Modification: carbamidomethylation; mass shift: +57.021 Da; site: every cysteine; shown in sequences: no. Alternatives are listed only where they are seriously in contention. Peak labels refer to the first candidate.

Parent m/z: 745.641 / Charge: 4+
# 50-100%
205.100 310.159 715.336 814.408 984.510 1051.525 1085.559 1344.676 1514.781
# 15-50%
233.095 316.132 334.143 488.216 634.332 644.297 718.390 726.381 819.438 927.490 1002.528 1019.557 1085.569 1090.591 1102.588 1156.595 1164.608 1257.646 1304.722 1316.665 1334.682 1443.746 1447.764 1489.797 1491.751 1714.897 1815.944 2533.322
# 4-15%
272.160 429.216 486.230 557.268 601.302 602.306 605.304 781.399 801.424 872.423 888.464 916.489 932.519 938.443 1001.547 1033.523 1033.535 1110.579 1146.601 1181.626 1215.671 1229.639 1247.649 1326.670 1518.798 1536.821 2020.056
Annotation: [(486.23, "y4"), (557.27, "y5"), (644.30, "y6"), (715.34, "y7"), (814.41, "y8"), (927.49, "y9"), (984.51, "y10"), (1085.56, "y11"), (1156.60, "y12"), (1257.65, "y13"), (1344.68, "y14"), (1443.75, "y15"), (1514.78, "y16"), (1714.90, "y18"), (1815.94, "y19"), (2533.32, "y26"), (916.49, "y28+++"), (233.10, "b2"), (334.14, "b3"), (938.44, "b9"), (1051.53, "b10"), (1164.61, "b11"), (1536.82, "b15"), (1326.67, "y14-H2O"), (316.13, "b3-H2O"), (429.22, "b4-H2O"), (1033.52, "b10-H2O"), (1146.60, "b11-H2O"), (1334.68, "b13-H2O"), (1447.76, "b14-H2O"), (1518.80, "b15-H2O"), (205.10, "a2"), (272.16, "internal SLA"), (605.30, "internal PAHEGL")]
Rank 1: TMTLPAHEGLITSLAVSTATGLVASASHDK (near certain)
Modified residues: none; Molecular formula: C128H215N35O44S; Calculated monoisotopic mass: 2978.5383 Da; Cleavages seen: 20 of 29; Observed mass: 2978.535 Da; Order not fixed by the main ion series: T1-M2, P5-G9, S13-L14, S27-K30

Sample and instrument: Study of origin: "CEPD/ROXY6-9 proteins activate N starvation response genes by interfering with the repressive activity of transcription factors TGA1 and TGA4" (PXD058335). Taxon: Arabidopsis thaliana. Sample details: strain: Col-0; material: root; treatment: biotin 150 µM, 1 h; extract: streptavidin pull-down of biotinylated proteins. The peptides come from proteins digested with trypsin. Instrument for these spectra: Q Exactive HF. Multiply charged fragments may be listed at their singly charged m/z, since the data were charge-deconvoluted.